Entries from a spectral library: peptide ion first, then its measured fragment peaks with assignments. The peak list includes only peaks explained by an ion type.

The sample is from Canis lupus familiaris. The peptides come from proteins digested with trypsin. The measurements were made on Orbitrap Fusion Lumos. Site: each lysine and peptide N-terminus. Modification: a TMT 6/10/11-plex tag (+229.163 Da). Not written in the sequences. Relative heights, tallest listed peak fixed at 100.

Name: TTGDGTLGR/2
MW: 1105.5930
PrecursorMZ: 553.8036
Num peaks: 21
158.092 9 y1-NH3+
175.119 24 y1+
215.114 10 y2-NH3+
230.170 38 cleaved tag
232.141 6 y2+
303.223 7 a1+
328.198 10 y3-NH3+
331.218 11 b1+
432.263 6 b2+
485.282 6 y5-H2O+
503.294 100 y5+
544.798 14 precursor-H2O++
604.315 63 b4+
661.336 11 b5+
675.340 11 y7+
734.388 17 a6+
744.372 14 b6-H2O+
762.384 38 b6+
776.392 18 y8+
875.468 12 b7+
932.486 6 b8+
Match confidence: 99%

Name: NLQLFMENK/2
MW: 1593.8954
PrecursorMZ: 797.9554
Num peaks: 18
230.170 100 cleaved tag
344.213 44 b1+
376.276 27 y1+
429.303 17 a2+
457.297 25 b2+
490.319 25 y2+
585.357 54 b3+
619.362 17 y3+
698.440 28 b4+
750.403 27 y4+
789.439 10 precursor-NH3++
845.510 25 b5+
897.472 17 y5+
976.556 11 b6+
1010.556 14 y6+
1105.594 15 b7+
1138.619 8 y7+
1251.694 12 y8+
Match confidence: 99%

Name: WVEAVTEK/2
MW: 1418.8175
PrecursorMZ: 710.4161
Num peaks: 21
230.170 100 cleaved tag
376.276 38 y1+
388.255 20 a1+
416.250 55 b1+
487.323 6 a2+
505.319 16 y2+
515.318 28 b2+
606.367 30 y3+
644.362 36 b3+
687.408 5 a4+
705.436 18 y4+
715.399 41 b4+
776.473 27 y5+
786.470 3 a5+
814.468 30 b5+
887.508 4 y6-H2O+
905.516 24 y6+
915.516 14 b6+
1004.585 38 y7+
1026.549 5 b7-H2O+
1044.559 10 b7+
Match confidence: 99%

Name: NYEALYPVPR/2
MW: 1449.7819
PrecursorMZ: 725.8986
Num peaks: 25
136.075 25 Y immonium
175.118 20 y1+
230.170 100 cleaved tag
255.145 64 y2-NH3+
272.171 32 y2+
316.219 11 a1+
344.213 32 b1+
468.293 30 y4+
479.279 11 a2+
507.276 17 b2+
608.325 12 a3+
631.356 13 y5+
636.321 33 b3+
679.360 10 a4+
707.357 83 b4+
717.386 16 precursor-NH3++
744.442 11 y6+
792.449 11 a5+
815.478 37 y7+
820.442 96 b5+
944.522 21 y8+
955.509 17 a6+
983.505 77 b6+
1107.583 29 y9+
1179.624 11 b8+
Match confidence: 99%

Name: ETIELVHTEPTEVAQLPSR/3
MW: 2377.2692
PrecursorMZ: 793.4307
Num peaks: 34
110.071 38 H immonium
175.118 8 y1+
221.103 5 int(HT-H2O)
230.170 22 cleaved tag
239.114 7 int(HT)
310.140 6 int(TEP-H2O)
328.150 5 int(TEP)
342.177 8 y3-NH3+
427.217 5 int(PTEV)
460.261 10 b2+
472.288 6 y4+
526.304 13 b7++
573.345 15 b3+
576.827 10 b8++
600.347 5 y5+
626.316 7 int(PTEVAQ)
671.383 12 y6+
674.391 7 a4+
702.388 72 b4+
723.871 5 y13-H2O++
770.454 12 y7+
787.762 5 precursor-NH3+++
815.472 80 b5+
899.496 6 y8+
914.541 62 b6+
1000.544 11 y9+
1079.583 5 y10-H2O+
1097.597 100 y10+
1134.635 16 b8-H2O+
1208.624 6 y11-H2O+
1226.642 22 y11+
1263.678 7 b9-H2O+
1327.688 32 y12+
1464.746 5 y13+
Match confidence: 99%